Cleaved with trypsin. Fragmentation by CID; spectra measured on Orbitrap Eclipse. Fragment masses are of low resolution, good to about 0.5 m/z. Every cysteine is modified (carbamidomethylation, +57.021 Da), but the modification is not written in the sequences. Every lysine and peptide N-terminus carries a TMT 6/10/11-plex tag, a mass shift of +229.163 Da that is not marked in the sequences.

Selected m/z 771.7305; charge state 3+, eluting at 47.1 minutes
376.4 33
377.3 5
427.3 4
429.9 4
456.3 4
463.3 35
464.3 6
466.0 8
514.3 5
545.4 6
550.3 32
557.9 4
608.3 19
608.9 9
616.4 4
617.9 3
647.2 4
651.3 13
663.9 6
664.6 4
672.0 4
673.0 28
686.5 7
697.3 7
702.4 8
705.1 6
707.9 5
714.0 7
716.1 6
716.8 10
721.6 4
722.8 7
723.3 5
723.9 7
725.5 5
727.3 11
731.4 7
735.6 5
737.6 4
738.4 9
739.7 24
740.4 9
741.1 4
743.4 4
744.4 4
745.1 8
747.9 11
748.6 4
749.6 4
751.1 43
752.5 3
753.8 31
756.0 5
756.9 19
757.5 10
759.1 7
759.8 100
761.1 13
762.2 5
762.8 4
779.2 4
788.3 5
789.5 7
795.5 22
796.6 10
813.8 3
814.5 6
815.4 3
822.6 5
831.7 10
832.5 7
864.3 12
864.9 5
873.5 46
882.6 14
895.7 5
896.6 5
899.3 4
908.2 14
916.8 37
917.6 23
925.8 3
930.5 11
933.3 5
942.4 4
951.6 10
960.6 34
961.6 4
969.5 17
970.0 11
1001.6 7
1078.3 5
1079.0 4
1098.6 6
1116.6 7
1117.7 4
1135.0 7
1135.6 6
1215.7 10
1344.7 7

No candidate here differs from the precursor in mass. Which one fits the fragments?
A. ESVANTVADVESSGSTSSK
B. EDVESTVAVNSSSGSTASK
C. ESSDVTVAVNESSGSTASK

Best fit: A

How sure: 99%
Ion assignments:
- 376.4: y1
- 377.3: y1 M+1
- 463.3: y2
- 464.3: y2 M+1
- 466.0: b7^2+
- 545.4: b3
- 550.3: y3
- 608.3: b10^2+
- 616.4: b4
- 651.3: y4
- 673.0: b11^2+
- 716.8: b12^2+
- 738.4: y5
- 751.1: b13-H2O^2+
- 759.8: b13^2+
- 795.5: y6
- 796.6: y6 M+1
- 831.7: b15^2+ or b6
- 873.5: b16-H2O^2+
- 882.6: y7 or b16^2+
- 916.8: b17-H2O^2+
- 930.5: b7
- 951.6: y8-H2O
- 960.6: b18-H2O^2+
- 969.5: y8 or b18^2+
- 1001.6: b8
- 1116.6: b9
- 1117.7: b9 M+1
- 1215.7: b10
- 1344.7: b11